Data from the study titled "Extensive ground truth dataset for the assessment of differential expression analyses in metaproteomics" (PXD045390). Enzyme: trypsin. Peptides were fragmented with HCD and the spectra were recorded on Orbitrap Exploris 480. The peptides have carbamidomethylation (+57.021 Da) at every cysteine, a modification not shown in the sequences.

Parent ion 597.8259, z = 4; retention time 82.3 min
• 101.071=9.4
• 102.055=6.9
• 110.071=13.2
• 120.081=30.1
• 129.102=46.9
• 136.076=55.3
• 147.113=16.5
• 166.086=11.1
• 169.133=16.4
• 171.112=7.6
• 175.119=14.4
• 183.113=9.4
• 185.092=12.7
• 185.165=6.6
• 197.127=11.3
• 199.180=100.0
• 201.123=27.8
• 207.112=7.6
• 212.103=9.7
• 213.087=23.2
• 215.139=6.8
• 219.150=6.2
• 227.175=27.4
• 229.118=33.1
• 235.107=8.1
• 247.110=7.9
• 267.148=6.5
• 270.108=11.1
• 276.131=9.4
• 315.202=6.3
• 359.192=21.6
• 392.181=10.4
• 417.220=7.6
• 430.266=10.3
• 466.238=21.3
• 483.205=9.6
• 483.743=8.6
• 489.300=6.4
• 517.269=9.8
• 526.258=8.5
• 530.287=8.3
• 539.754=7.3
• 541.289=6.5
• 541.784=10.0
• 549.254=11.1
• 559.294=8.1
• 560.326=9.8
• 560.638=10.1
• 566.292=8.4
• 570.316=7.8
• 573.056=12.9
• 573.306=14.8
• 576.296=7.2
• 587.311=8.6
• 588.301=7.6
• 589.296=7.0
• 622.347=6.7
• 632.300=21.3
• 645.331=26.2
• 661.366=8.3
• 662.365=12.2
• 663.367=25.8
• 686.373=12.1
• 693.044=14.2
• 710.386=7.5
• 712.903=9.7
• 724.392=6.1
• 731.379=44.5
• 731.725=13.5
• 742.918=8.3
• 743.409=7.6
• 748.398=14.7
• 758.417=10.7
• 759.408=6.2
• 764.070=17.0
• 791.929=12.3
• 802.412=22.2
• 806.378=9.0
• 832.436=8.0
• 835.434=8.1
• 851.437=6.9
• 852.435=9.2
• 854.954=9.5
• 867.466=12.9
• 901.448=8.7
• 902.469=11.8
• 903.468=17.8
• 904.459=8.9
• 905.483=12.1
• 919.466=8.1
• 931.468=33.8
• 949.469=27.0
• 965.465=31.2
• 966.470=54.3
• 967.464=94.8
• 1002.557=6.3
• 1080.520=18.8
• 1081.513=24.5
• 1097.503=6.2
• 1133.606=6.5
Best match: VPDGPLTSHLQAIKPGDQVLM(+15.99)R
Assignment confidence: secure
Formula: C104H174N30O32S
Theoretical neutral mass: 2387.2631 Da
Matched intensity: 22%
Cleavages seen: 13 of 21
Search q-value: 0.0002
Precursor neutral mass: 2387.274 Da
Residues whose order the peaks leave open: G4-P5, S8-H9, A12-I13, P15-D17, Q18-M21
Explained peaks:
731.38  y20+++
931.47  y8
645.33  y5-NH3
466.24  b5
169.13  a2
573.31  b11++
175.12  y1
693.04  y19+++
110.07  immonium H
867.47  y8-CH4SO
573.06  y21++++
662.37  y5
686.37  y12++
905.48  y16++
197.13  b2
854.95  y15++
101.07  immonium Q
904.46  b9
742.92  y13++
530.29  y9++
919.47  b18-NH3++
570.32  y15+++
622.35  y11++